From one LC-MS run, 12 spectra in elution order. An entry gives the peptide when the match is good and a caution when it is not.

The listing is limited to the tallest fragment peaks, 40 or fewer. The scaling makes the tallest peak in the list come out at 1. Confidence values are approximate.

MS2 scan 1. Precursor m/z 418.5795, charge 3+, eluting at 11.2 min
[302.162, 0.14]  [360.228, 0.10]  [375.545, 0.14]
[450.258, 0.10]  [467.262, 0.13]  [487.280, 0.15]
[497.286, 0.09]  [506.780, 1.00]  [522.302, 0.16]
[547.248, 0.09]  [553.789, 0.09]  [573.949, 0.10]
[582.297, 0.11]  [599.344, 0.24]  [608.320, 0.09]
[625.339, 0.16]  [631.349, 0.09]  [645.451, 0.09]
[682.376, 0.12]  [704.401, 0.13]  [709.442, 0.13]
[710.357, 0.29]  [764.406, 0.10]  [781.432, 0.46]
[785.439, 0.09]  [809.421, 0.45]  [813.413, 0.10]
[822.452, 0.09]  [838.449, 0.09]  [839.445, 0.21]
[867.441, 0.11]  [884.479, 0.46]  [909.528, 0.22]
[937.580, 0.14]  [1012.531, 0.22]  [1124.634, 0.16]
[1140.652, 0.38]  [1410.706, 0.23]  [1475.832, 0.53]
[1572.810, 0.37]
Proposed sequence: LKGAERPAAGVGK 90%
Mods: none; Precursor mass error: -6.8 ppm; Protein match: Microtubule-associated serine/threonine-protein kinase 4 (MAST4, O15021)
What each peak is:
ion	m/z
y4+	360.228
b10-H2O++	467.262
y11++	506.780
y7+	599.344
y9+	884.479
y12+	1140.652

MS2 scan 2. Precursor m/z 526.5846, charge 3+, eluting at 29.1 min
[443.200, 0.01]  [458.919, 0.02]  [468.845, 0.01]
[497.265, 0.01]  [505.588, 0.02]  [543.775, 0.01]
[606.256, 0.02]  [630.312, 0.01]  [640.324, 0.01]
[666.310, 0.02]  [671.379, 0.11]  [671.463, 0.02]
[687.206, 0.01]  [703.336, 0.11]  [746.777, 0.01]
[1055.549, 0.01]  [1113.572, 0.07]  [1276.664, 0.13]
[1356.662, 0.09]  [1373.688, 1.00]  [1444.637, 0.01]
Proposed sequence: GM(ox)PYGGRGDPVNVSR 90%
Mods: oxidation on M2; Precursor mass error: -6.1 ppm; Protein match: Protein-glutamine gamma-glutamyltransferase K (TGM1, P22735)
What each peak is:
ion	m/z
y12-NH3++	630.312
y6+	671.379
y11+	1113.572
y12+	1276.664
y13-NH3+	1356.662
y13+	1373.688

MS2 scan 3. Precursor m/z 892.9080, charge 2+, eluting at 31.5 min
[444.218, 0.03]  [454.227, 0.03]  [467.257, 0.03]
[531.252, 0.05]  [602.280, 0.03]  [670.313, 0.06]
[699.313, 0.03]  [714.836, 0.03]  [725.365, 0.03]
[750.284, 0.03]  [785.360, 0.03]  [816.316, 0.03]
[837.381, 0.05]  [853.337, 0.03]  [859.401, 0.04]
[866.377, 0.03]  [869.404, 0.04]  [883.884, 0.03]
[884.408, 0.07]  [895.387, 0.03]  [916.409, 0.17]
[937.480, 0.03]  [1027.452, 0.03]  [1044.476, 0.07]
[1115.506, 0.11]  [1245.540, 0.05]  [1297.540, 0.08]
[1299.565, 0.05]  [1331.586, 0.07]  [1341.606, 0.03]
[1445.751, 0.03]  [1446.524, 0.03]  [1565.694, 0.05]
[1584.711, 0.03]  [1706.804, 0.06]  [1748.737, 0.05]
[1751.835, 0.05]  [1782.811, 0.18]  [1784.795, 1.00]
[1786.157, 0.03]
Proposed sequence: GGPELSEAQGQEASGPDR 90%
Mods: none; Precursor mass error: +2.3 ppm; Protein match: Protein FAM83C (FAM83C, Q9BQN1)
What each peak is:
ion	m/z
y4+	444.218
b5+	454.227
y5+	531.252
y6+	602.280
b7+	670.313
y8+	859.401
b9+	869.404
precursor-H2O++	883.884
precursor-NH3++	884.408
y9+	916.409
y10-NH3+	1027.452
y10+	1044.476
y11+	1115.506
y13+	1331.586
b14+	1341.606

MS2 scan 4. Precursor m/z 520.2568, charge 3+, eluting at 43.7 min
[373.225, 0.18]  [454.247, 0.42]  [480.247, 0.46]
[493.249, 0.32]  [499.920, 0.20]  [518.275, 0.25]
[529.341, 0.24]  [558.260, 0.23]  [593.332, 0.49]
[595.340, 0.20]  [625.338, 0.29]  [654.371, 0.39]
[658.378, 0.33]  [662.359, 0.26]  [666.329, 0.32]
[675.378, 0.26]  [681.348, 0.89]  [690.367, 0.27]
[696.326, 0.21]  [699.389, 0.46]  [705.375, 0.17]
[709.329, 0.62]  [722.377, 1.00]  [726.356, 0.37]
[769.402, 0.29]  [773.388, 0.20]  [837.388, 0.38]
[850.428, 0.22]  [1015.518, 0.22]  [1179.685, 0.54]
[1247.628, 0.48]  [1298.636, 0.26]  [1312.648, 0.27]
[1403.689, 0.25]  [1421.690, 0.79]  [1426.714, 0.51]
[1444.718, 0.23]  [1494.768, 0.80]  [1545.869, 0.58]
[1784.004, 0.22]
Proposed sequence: M(ox)LREYQELM(ox)SVK 90%
Mods: oxidation on M1 and oxidation on M9; Precursor mass error: -2.9 ppm; Protein match: Keratin, type II cytoskeletal 4 (KRT4, P19013)
What each peak is:
ion	m/z
y4+	480.247
y5+	593.332
y6-CH4SO+	658.378
b5+	709.329
y6+	722.377
b6-CH4SO+	773.388
b6+	837.388
y7+	850.428
b8-CH4SO+	1015.518
y10+	1298.636

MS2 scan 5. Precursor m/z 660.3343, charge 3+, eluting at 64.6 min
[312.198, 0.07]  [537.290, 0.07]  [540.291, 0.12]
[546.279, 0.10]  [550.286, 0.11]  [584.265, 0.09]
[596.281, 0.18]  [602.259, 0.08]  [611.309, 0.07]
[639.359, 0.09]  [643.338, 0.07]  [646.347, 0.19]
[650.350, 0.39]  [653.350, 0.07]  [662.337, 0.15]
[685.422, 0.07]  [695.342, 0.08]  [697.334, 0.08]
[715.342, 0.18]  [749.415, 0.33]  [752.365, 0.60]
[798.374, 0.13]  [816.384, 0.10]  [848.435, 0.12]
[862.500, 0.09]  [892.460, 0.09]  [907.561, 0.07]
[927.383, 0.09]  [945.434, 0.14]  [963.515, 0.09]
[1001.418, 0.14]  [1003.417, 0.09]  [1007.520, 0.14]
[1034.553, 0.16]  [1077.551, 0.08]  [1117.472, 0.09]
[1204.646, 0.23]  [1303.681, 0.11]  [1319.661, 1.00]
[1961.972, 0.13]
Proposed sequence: FHSETLTEGDLVDLM(ox)KK 90%
Mods: oxidation on M15; Precursor mass error: +4.7 ppm; Protein match: Carbonyl reductase [NADPH] 3 (CBR3, O75828)
What each peak is:
ion	m/z
b5+	602.259
y16+++	611.309
y5+	650.350
y6-CH4SO+	685.422
b6-H2O+	697.334
b6+	715.342
y6+	749.415
b7-H2O+	798.374
b7+	816.384
y7+	862.500
b8+	945.434
y9+	1034.553
b10+	1117.472

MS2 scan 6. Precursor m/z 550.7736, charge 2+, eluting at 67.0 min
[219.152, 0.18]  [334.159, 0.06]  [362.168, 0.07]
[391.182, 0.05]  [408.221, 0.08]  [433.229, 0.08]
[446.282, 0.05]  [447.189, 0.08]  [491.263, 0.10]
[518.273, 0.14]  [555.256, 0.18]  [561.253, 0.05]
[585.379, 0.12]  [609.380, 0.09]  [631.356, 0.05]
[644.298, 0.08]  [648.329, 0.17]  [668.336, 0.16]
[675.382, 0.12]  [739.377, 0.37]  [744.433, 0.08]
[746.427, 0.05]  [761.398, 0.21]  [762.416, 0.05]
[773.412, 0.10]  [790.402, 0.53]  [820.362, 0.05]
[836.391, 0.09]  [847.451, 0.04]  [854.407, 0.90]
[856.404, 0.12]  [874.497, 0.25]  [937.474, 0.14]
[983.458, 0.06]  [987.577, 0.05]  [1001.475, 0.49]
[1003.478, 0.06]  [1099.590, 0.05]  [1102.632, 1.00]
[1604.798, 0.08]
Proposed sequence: VFDAIM(ox)NFK 99%
Mods: oxidation on M6; Precursor mass error: -4.1 ppm; Protein match: Elongation factor 2 (EEF2, P13639)
What each peak is:
ion	m/z
b3+	362.168
y3+	408.221
internal-DAIM(ox)	447.189
y4+	555.256
y5+	668.336
y6-CH4SO+	675.382
y6+	739.377
y7-CH4SO+	790.402
y7-H2O+	836.391
y7+	854.407
y8-CH4SO+	937.474
y8-H2O+	983.458
y8+	1001.475

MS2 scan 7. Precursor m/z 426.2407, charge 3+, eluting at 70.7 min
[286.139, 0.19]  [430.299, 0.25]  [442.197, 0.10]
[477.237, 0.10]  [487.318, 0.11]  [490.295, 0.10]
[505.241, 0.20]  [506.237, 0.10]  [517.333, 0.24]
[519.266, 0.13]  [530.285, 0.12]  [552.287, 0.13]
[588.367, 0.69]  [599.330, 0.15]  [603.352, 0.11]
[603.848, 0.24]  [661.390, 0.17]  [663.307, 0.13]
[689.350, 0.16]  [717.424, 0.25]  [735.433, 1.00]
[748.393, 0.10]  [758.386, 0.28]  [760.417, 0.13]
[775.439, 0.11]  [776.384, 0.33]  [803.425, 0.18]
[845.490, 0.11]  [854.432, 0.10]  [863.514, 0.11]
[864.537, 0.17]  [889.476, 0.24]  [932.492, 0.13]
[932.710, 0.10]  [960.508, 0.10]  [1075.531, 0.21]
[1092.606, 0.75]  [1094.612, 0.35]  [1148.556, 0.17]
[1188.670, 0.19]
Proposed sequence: ALNDKFASLIGK 90%
Mods: none; Precursor mass error: -14.4 ppm; Protein match: Keratin, type II cytoskeletal 80 (KRT80, Q6KB66)
What each peak is:
ion	m/z
y4+	430.299
y5+	517.333
y6+	588.367
y11++	603.352
b6+	689.350
y7-H2O+	717.424
y7+	735.433
y8+	863.514
b9+	960.508
y10+	1092.606
y11-NH3+	1188.670

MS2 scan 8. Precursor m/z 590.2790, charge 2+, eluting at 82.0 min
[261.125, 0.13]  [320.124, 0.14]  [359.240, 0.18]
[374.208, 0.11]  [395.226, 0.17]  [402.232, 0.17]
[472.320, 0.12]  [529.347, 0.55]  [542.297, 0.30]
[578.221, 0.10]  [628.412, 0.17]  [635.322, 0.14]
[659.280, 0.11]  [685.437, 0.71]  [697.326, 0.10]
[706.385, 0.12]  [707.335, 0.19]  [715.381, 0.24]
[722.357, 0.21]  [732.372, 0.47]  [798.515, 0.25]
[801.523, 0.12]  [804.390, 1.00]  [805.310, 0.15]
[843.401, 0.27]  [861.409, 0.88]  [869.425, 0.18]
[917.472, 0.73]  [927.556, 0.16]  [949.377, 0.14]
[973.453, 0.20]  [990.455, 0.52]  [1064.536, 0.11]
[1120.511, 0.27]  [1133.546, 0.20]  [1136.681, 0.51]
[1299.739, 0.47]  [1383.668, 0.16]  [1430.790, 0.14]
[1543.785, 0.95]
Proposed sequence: YFFSFAANGR 90%
Mods: none; Precursor mass error: -6.3 ppm; Protein match: Calcium-activated chloride channel regulator 2 (CLCA2, Q9UQC9)
What each peak is:
ion	m/z
y6+	635.322
y7+	722.357
y8+	869.425

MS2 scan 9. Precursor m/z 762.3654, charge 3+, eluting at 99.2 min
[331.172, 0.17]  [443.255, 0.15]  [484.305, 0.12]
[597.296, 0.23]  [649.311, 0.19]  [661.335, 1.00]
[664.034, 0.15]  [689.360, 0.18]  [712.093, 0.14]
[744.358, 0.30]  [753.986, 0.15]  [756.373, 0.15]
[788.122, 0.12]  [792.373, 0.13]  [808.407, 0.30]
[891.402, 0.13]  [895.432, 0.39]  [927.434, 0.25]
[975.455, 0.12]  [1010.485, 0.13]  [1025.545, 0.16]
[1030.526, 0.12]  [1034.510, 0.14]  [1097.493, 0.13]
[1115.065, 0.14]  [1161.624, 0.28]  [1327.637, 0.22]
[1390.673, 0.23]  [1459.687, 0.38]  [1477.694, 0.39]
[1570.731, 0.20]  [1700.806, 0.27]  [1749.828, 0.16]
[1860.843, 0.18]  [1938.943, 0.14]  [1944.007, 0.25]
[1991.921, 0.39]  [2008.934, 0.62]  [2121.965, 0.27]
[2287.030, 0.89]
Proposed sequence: YLEQLHQLYSDSFPM(ox)ELR 90%
Mods: oxidation on M15; Precursor mass error: -4.0 ppm; Protein match: Signal transducer and activator of transcription 3 (STAT3, P40763)
What each peak is:
ion	m/z
y5++	331.172
y5+	661.335
precursor-H2O+++	756.373
y6+	808.407
y7+	895.432
b8+	1025.545
y9+	1097.493
b11+	1390.673
b12-H2O+	1459.687
b12+	1477.694
y16-NH3+	1991.921
y16+	2008.934

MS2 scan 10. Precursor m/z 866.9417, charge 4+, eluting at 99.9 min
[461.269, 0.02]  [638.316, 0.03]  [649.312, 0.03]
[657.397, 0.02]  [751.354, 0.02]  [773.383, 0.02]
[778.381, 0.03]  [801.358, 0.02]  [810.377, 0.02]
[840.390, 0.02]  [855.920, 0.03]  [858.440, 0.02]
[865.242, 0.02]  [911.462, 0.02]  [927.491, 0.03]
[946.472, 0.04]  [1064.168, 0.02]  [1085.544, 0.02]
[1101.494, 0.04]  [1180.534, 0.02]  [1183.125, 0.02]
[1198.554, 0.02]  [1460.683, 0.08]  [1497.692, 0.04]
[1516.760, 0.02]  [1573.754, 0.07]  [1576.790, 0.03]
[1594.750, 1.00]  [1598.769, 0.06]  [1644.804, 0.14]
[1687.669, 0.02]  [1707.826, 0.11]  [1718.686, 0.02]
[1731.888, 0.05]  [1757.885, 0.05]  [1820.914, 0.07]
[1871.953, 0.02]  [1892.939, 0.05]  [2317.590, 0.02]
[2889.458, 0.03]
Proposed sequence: ATKSPEEGAETPVYLALLPPDAEGPHGQFVSEK 90%
Mods: none; Precursor mass error: +6.6 ppm; Protein match: Carbonyl reductase [NADPH] 1 (CBR1, P16152)
What each peak is:
ion	m/z
b13++	649.312
internal-PVYLAL	657.397
b15-H2O++	778.381
b18-NH3++	927.491
y18++	946.472
y10+	1085.544
b11+	1101.494
b12-H2O+	1180.534
b12+	1198.554
b14+	1460.683
y14+	1497.692
b15+	1573.754
y15+	1594.750
b16+	1644.804
y16+	1707.826
b17+	1757.885
y17+	1820.914

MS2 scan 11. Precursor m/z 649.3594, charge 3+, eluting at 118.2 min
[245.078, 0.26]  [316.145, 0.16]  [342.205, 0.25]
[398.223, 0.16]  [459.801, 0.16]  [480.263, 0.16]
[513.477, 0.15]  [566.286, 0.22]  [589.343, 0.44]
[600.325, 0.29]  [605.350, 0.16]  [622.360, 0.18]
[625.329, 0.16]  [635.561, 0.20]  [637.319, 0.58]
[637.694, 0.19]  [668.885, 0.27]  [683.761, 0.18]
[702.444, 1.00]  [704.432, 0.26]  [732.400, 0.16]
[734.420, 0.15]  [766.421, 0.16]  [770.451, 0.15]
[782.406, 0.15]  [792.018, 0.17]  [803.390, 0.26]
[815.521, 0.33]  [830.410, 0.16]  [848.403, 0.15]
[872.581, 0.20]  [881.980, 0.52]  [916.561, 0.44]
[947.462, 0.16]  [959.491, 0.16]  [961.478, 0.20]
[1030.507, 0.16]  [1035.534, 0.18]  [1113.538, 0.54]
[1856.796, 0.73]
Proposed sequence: AIM(ox)VKGVDEATIIDILTK 60%
What each peak is:
ion	m/z
b11++	566.286
y6+	702.444
y7+	815.521
y8+	916.561
b9+	959.491
b10+	1030.507

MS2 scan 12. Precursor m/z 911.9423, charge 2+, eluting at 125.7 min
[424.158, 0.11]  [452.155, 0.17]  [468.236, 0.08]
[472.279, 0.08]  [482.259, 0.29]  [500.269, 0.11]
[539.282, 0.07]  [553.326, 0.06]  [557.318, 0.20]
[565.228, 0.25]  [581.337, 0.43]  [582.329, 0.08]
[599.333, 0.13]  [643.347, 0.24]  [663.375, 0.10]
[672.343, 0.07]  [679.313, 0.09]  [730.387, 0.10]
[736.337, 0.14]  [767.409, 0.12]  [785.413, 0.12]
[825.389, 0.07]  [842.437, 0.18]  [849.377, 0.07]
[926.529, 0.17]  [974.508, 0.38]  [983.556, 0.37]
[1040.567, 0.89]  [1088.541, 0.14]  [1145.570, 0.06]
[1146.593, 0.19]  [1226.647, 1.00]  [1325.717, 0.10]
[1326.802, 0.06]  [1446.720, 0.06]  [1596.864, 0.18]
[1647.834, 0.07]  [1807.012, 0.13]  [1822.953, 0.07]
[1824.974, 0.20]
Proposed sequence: (ac)-M(ox)DFLLGNPFSSPVGQR 90%
Mods: acetylation on the N-terminus and oxidation on M1; Precursor mass error: -1.1 ppm; Protein match: Target of Myb1 membrane trafficking protein (TOM1, O60784)
What each peak is:
ion	m/z
a3+	424.158
b3+	452.155
b4+	565.228
y6+	643.347
y7+	730.387
b7+	849.377
y9+	974.508
y10+	1088.541
y11+	1145.570

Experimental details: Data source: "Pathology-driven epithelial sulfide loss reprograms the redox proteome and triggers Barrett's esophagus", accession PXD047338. The sample under study is from Homo sapiens. The study examines protein persulfidation and total proteome changes in esophageal epithelium across healthy squamous, reflux-exposed (GERD) and metaplastic (Barrett's esophagus) tissue from patients. Experimental models altering hydrogen sulfide levels are also used. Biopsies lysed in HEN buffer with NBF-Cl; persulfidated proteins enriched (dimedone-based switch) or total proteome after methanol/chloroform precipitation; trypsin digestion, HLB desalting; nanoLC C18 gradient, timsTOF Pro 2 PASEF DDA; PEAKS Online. Conditions of this sample: material: esophageal biopsy. For digestion, trypsin was used. The peptides were measured on timsTOF Pro 2.